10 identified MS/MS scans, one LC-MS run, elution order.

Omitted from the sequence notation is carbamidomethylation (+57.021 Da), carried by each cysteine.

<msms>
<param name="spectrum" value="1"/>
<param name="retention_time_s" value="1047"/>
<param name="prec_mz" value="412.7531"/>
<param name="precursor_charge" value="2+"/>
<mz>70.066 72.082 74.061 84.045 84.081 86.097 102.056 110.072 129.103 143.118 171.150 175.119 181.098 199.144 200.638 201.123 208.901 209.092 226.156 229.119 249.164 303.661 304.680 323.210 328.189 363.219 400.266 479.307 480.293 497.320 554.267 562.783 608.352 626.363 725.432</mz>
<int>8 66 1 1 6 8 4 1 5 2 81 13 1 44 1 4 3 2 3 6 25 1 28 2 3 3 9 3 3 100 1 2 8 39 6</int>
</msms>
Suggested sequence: VVEPPKR
P(correct): 99%
Fragment annotation: 70.066 immonium P, 72.082 immonium V, 84.045 immonium E-H2O, 84.081 immonium K-NH3, 102.056 immonium E, 171.150 a2, 175.119 y1, 199.144 b2, 201.123 internal-VE-CO, 226.156 internal-PK, 229.119 internal-VE, 249.164 y4++, 304.680 y5-H2O++, 323.210 internal-PPK, 328.189 b3, 363.219 y6++, 400.266 y3, 479.307 y4-H2O, 480.293 y4-NH3, 497.320 y4, 608.352 y5-H2O, 626.363 y5, 725.432 y6

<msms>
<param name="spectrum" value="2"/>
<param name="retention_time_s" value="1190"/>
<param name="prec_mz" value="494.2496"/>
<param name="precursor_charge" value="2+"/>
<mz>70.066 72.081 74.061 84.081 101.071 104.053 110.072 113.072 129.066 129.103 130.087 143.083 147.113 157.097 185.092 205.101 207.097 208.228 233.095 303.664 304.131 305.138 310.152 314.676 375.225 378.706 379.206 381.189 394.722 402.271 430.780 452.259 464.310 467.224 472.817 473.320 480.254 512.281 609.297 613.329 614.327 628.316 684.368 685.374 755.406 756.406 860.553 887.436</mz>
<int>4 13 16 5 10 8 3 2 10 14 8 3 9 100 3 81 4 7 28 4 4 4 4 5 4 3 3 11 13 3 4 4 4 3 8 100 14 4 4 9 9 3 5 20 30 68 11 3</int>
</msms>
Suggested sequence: TMAATHVEK
P(correct): 99%
Fragment annotation: 72.081 immonium V, 74.061 a1, 84.081 immonium K-NH3, 104.053 immonium M, 110.072 immonium H, 129.103 y1-H2O, 130.087 y1-NH3, 147.113 y1, 205.101 a2, 233.095 b2, 304.131 b3, 310.152 internal-ATH, 375.225 y3, 381.189 internal-AATH, 467.224 internal-THVE, 512.281 y4, 613.329 y5, 684.368 y6, 755.406 y7

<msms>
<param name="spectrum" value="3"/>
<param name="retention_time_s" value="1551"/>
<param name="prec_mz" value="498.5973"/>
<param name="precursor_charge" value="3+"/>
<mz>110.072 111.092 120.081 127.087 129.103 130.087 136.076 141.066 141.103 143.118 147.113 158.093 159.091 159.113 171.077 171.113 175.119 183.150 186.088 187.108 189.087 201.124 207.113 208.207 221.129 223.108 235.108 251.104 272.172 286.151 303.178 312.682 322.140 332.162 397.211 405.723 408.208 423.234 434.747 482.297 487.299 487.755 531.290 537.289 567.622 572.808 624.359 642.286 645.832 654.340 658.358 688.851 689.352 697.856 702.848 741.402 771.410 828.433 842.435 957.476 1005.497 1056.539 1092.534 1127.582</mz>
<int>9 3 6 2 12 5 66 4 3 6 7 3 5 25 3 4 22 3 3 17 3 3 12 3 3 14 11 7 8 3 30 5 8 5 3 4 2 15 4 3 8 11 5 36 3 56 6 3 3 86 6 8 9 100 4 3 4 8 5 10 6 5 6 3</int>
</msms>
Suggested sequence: VSYAVESARVEQR
P(correct): 99%
Fragment annotation: 136.076 immonium Y, 143.118 internal-AV-CO, 158.093 y1-NH3, 159.113 a2, 171.113 internal-AV, 175.119 y1, 187.108 b2, 207.113 internal-YA-CO, 223.108 internal-SY-CO, 235.108 internal-YA, 251.104 internal-SY, 286.151 y2-NH3, 303.178 y2, 322.140 internal-SYA, 332.162 b3-H2O, 423.234 y7++, 487.755 y8++, 531.290 y4, 537.289 y9++, 572.808 y10++, 645.832 y11-NH3++, 654.340 y11++, 688.851 y12-H2O++, 689.352 y12-H2O++ isotope, 697.856 y12++, 741.402 y6-NH3, 828.433 y7-NH3, 957.476 y8-NH3, 1056.539 y9-NH3, 1127.582 y10-NH3

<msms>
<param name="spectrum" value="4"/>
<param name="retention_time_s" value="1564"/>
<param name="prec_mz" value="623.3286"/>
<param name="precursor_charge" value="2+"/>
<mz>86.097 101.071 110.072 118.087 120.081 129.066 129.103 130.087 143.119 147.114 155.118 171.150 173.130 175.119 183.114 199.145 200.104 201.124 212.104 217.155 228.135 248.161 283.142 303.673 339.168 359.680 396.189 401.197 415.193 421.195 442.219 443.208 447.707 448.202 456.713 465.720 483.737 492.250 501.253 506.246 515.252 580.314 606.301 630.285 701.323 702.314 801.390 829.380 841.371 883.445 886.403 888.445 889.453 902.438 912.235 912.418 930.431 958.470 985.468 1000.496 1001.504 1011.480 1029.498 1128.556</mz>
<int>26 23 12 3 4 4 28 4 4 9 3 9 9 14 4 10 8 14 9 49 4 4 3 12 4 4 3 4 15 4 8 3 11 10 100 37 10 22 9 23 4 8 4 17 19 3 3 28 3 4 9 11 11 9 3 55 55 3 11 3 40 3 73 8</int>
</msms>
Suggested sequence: ASREGEAQTVVV
P(correct): 99%
Fragment annotation: 101.071 immonium Q, 118.087 y1, 173.130 internal-TV-CO, 183.114 internal-TV-H2O, 199.145 y2-H2O, 200.104 internal-AQ, 201.124 internal-TV, 217.155 y2, 415.193 b8++, 456.713 b9-H2O++, 465.720 b9++, 506.246 b10-H2O++, 515.252 b10++, 630.285 b6, 701.323 b7, 801.390 a8, 829.380 b8, 902.438 a9, 912.418 b9-H2O, 930.431 b9, 1001.504 a10, 1011.480 b10-H2O, 1029.498 b10, 1128.556 b11

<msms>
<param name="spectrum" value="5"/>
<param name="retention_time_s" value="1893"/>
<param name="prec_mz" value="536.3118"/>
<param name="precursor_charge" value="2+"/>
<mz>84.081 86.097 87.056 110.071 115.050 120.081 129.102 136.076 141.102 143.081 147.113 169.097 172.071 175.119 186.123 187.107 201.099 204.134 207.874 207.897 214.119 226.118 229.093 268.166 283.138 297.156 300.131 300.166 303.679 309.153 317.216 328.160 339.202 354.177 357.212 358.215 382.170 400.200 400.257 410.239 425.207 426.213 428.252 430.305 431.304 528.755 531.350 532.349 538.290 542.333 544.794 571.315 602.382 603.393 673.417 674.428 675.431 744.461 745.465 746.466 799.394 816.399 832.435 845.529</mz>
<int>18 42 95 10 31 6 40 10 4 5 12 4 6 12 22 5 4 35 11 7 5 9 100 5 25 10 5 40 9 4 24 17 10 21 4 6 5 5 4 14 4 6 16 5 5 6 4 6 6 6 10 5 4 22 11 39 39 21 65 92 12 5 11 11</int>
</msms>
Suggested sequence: GGNVAAATLIGK
P(correct): 99%
Fragment annotation: 84.081 immonium K-NH3, 86.097 immonium L/I, 87.056 a2, 115.050 b2, 129.102 y1-H2O, 147.113 y1, 186.123 y2-H2O, 187.107 y2-NH3, 201.099 a3, 204.134 y2, 214.119 internal-AAA, 229.093 b3, 300.166 a4, 317.216 y3, 328.160 b4, 357.212 internal-AATL, 382.170 b5-NH3, 430.305 y4, 531.350 y5, 602.382 y6, 673.417 y7, 744.461 y8

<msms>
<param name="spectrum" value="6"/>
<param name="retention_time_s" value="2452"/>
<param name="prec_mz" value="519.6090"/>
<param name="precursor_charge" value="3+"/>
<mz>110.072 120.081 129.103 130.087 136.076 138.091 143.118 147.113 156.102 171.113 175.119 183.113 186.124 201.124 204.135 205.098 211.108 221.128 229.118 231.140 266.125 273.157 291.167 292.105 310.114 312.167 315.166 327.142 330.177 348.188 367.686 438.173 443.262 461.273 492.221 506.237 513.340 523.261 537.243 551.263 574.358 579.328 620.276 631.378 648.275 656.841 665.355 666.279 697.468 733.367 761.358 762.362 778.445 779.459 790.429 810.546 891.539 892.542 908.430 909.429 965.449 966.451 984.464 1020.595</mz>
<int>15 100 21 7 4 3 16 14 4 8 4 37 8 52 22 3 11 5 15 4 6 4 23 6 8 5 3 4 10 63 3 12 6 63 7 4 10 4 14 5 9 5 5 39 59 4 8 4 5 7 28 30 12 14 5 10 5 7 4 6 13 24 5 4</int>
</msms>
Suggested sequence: EVGDHQLFGILGSGK
P(correct): 99%
Fragment annotation: 110.072 immonium H, 120.081 immonium F, 129.103 y1-H2O, 130.087 y1-NH3, 143.118 internal-GI-CO, 147.113 y1, 171.113 internal-GI, 186.124 y2-H2O, 201.124 a2, 204.135 y2, 205.098 internal-FG, 211.108 b2-H2O, 229.118 b2, 231.140 y5++, 266.125 internal-HQ, 273.157 y3-H2O, 291.167 y3, 310.114 internal-GDH, 315.166 internal-LGSG, 330.177 y4-H2O, 348.188 y4, 438.173 internal-GDHQ, 443.262 y5-H2O, 461.273 y5, 574.358 y6, 631.378 y7, 648.275 b6-H2O, 666.279 b6, 761.358 b7-H2O, 778.445 y8, 891.539 y9, 908.430 b8-H2O, 965.449 b9-H2O

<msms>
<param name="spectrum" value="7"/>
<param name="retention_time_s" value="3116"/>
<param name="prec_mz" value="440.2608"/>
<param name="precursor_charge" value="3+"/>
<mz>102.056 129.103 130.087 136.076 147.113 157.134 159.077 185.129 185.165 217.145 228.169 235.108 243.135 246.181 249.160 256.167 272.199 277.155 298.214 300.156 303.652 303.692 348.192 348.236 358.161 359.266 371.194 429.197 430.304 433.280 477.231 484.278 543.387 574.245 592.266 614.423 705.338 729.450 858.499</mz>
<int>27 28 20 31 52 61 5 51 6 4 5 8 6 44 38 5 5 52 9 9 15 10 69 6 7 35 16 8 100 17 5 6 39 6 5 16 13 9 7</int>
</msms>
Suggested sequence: LYAIEDALALVK
P(correct): 99%
Fragment annotation: 102.056 immonium E, 129.103 y1-H2O, 130.087 y1-NH3, 136.076 immonium Y, 147.113 y1, 157.134 internal-AI-CO, 185.129 internal-AI, 228.169 y2-H2O, 235.108 internal-YA, 243.135 internal-IE, 246.181 y2, 249.160 a2, 256.167 internal-ALA, 272.199 y5++, 277.155 b2, 298.214 internal-LAL, 300.156 internal-DAL, 348.192 b3, 358.161 internal-IED, 359.266 y3, 371.194 internal-DALA, 429.197 internal-AIED, 430.304 y4, 543.387 y5, 614.423 y6, 729.450 y7, 858.499 y8

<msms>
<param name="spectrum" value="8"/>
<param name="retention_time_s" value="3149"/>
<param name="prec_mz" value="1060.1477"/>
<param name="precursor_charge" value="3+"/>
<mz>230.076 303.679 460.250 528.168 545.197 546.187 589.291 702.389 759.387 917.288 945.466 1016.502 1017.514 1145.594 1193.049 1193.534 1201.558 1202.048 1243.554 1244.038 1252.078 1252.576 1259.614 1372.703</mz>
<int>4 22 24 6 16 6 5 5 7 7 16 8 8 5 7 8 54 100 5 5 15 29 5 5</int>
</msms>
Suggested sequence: EGFNDLTPSEEDEDDLLDKAWGLEPTSR
P(correct): 90%
Fragment annotation: 230.076 internal-ND, 460.250 y4, 545.197 b5-H2O, 546.187 b5-NH3, 589.291 y5, 702.389 y6, 759.387 y7, 945.466 y8, 1016.502 y9, 1017.514 y9 isotope, 1193.049 y21-NH3++, 1201.558 y21++, 1243.554 y22-NH3++, 1252.078 y22++, 1252.576 y22++ isotope, 1259.614 y11, 1372.703 y12

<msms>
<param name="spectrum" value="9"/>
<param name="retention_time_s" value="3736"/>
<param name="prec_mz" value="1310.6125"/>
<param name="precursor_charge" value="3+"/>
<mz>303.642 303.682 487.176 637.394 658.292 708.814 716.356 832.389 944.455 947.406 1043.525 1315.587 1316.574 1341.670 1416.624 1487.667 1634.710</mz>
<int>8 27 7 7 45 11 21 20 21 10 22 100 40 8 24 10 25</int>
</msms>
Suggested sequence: QYDPLVDLVQAVTADNYFGSVFATPGDVDNNDNSLR
P(correct): 90%
Fragment annotation: 487.176 b4-NH3, 658.292 y12++, 708.814 y13++, 716.356 b6, 832.389 y7, 944.455 b8, 947.406 y8, 1043.525 b9, 1315.587 y12, 1341.670 b12, 1416.624 y13, 1487.667 y14, 1634.710 y15

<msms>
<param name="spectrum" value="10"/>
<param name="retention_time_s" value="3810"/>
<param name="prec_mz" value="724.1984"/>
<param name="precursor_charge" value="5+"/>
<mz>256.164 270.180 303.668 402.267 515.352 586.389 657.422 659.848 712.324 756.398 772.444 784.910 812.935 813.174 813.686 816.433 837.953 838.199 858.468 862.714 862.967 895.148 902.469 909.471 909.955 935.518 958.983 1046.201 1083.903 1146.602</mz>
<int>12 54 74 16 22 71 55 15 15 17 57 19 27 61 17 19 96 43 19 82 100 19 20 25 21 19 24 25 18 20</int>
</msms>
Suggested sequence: AVVVLDAQDKVIHAQLVGEIKDEPNYDAALAALK
P(correct): 90%
Fragment annotation: 256.164 internal-AAL, 270.180 b3, 402.267 y4, 515.352 y5, 586.389 y6, 657.422 y7, 772.444 y8, 816.433 y15++, 909.471 y17++, 935.518 y9, 958.983 y18++, 1146.602 y11

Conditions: The sample originates from Burkholderia sp. H5.7(2011). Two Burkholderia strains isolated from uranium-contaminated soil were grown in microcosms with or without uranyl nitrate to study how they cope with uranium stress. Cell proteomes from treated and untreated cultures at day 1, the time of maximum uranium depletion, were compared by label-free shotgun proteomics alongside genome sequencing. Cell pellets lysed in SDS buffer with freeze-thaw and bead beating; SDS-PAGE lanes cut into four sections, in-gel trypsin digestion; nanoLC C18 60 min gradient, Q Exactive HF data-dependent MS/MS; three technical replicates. The sample: strain: SRS-46; genome: SAMN08567954; material: cells; treatment: untreated (no uranium); dose: 0 µM uranium; time: 1 day; medium: 4 M medium with 0.04% yeast extract. Protease for the digest: trypsin.